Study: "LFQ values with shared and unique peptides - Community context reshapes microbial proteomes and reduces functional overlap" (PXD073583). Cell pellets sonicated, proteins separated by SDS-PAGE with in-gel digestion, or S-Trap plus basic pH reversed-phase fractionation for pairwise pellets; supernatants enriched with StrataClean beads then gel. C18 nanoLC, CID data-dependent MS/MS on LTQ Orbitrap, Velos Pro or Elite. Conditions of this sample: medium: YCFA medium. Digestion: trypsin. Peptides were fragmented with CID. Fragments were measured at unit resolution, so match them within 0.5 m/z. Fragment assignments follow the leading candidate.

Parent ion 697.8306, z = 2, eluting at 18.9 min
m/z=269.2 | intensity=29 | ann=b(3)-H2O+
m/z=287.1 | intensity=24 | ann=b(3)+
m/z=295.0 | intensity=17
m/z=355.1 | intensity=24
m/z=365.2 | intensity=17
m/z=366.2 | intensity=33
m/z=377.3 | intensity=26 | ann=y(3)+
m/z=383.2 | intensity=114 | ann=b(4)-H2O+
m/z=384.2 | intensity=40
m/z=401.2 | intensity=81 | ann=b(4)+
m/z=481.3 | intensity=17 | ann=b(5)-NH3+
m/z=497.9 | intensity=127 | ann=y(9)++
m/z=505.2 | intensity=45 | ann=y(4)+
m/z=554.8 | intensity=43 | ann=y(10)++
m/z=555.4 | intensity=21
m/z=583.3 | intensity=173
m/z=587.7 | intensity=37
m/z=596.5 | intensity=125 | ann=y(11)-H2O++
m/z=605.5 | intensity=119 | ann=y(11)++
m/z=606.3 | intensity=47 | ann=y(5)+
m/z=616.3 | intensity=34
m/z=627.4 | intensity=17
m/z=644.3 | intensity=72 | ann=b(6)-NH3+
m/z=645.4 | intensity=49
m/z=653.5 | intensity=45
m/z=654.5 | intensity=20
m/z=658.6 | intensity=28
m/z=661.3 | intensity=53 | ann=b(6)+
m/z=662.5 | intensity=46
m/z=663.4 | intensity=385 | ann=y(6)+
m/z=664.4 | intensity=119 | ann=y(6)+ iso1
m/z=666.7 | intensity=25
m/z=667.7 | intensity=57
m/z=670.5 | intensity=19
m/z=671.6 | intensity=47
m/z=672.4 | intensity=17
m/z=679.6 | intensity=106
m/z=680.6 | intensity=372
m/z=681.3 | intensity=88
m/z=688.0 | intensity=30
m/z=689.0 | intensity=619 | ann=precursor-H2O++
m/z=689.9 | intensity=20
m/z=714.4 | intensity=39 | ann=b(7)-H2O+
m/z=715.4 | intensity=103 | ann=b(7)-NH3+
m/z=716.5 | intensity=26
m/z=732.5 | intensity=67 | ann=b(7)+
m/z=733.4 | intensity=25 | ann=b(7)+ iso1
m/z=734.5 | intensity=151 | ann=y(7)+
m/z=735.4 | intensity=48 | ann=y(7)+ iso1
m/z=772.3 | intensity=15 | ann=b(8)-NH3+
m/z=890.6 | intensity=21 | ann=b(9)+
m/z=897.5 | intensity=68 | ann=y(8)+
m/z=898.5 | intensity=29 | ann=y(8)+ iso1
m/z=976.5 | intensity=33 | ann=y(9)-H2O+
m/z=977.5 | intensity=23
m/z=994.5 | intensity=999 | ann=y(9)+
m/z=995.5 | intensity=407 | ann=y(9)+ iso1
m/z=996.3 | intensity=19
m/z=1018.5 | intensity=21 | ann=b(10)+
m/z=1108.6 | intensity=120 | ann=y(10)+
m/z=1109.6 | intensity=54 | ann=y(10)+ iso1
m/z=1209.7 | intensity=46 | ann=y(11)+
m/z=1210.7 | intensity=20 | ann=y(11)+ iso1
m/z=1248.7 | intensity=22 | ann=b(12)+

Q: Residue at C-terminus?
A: Lysine (K)

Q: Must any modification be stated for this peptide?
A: No, none.

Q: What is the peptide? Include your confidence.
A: ANTNPYAGTQTEK
Confidence: high

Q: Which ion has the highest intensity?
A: The annotation at m/z 994.5 is y(9)+, which stands for the last 9 residues (PYAGTQTEK), charge 1+.